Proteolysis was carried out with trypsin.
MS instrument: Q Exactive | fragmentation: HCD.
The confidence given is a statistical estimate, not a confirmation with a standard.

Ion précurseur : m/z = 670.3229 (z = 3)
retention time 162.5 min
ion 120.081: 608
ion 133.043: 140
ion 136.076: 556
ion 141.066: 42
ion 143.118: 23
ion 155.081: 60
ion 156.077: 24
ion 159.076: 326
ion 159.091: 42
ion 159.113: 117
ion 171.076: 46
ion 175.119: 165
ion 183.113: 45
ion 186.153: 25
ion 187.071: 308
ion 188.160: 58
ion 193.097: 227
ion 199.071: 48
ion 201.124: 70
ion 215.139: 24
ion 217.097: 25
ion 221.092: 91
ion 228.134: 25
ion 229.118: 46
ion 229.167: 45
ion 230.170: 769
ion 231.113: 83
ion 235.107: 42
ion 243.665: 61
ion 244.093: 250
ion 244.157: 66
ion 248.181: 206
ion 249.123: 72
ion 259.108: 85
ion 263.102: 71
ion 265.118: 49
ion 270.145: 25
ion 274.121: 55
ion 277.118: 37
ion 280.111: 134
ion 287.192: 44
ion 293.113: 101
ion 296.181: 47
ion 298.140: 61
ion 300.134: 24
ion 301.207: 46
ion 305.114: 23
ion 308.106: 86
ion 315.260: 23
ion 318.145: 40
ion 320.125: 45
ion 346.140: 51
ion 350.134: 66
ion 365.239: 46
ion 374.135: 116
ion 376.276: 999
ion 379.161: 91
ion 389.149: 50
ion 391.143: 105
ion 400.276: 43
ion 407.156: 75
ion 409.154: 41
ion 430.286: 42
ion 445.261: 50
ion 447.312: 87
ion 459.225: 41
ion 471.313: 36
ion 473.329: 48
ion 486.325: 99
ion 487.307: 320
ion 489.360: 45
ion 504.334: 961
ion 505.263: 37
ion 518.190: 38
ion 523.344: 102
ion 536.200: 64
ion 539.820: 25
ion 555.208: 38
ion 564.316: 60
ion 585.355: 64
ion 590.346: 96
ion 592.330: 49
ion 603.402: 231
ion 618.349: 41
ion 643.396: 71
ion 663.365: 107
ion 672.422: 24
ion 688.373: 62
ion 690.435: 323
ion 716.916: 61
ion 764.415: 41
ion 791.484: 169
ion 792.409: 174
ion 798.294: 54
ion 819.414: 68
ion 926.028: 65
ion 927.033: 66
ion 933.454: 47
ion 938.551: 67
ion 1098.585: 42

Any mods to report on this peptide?
Yes. Mods: carbamidomethylation on C9 and a TMT 6/10/11-plex tag on K15.

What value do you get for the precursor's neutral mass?
With 1.00728 as the proton mass, (m/z − 1.00728) × 3 = 2007.947 Da.

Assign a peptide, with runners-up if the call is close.
DAGYEFDIC[+57.0215]FTSVQK[+229.1629] - 99%

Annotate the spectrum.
{"120.081": "immonium F", "133.043": "immonium C(cam)", "136.076": "immonium Y", "159.076": "a2", "187.071": "b2", "193.097": "int. GY-CO", "201.124": "int. DI-CO", "221.092": "int. GY", "228.134": "int. VQ", "229.118": "int. DI", "230.170": "tag ion", "231.113": "int. FT-H2O", "235.107": "int. FD-CO", "244.093": "b3", "244.157": "y2-NH3^2", "249.123": "int. FT", "259.108": "int. EF-H2O", "263.102": "int. FD", "265.118": "int. YE-CO", "274.121": "int. IC[+57.0215]", "277.118": "int. EF", "280.111": "int. C[+57.0215]F-CO", "293.113": "int. YE", "308.106": "int. C[+57.0215]F", "350.134": "int. GYE", "376.276": "y1", "379.161": "a4", "389.149": "b4-H2O", "391.143": "int. C[+57.0215]FT-H2O", "407.156": "b4", "409.154": "int. C[+57.0215]FT", "486.325": "y2-H2O", "487.307": "y2-NH3", "504.334": "y2", "518.190": "b5-H2O", "536.200": "b5", "555.208": "int. YEFD", "603.402": "y3", "672.422": "y4-H2O", "690.435": "y4", "791.484": "y5", "798.294": "b7", "938.551": "y6", "1098.585": "y7"}

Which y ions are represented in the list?
y1, y2, y3, y4, y5, y6 and y7.

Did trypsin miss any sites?
No missed cleavages.